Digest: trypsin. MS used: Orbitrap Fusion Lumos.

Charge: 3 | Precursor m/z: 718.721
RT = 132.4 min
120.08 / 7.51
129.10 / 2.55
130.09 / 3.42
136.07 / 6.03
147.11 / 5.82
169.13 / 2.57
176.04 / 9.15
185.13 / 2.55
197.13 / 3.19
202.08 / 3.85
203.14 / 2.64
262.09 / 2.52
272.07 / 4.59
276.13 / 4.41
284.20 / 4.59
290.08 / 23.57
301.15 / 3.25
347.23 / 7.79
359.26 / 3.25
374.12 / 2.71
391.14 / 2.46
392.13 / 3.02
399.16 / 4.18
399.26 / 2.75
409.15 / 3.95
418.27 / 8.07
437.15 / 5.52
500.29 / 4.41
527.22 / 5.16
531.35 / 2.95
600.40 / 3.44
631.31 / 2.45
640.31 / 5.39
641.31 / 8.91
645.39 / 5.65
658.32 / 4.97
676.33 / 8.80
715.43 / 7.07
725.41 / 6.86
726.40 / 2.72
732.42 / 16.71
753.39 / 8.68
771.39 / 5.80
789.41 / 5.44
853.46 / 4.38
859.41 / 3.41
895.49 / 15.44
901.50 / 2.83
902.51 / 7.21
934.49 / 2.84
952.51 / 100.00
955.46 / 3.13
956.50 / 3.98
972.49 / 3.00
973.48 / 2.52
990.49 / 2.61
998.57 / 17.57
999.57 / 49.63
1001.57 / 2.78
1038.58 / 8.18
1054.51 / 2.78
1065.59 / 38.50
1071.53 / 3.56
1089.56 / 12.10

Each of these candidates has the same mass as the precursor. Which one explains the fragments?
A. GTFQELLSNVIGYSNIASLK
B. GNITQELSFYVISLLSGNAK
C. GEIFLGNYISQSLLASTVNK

Which one? A, GTFQELLSNVIGYSNIASLK. Tally of matched b and y ions: 13 for A, 3 for B and 2 for C.

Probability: 99%
Annotation: 147.11 y1 | 347.23 y3 | 418.27 y4 | 531.35 y5 | 645.39 y6 | 732.42 y7 | 895.49 y8 | 952.51 y9 | 1065.59 y10 | 676.33 b6 | 789.41 b7 | 990.49 b9 | 1089.56 b10 | 129.10 y1-18 | 130.09 y1-17 | 934.49 y9-18 | 658.32 b6-18 | 859.41 b8-17 | 972.49 b9-18 | 1071.53 b10-18 | 185.13 internal IA | 202.08 internal SN | 276.13 internal FQ | 301.15 internal SNV | 120.08 imm(F) | 136.07 imm(Y)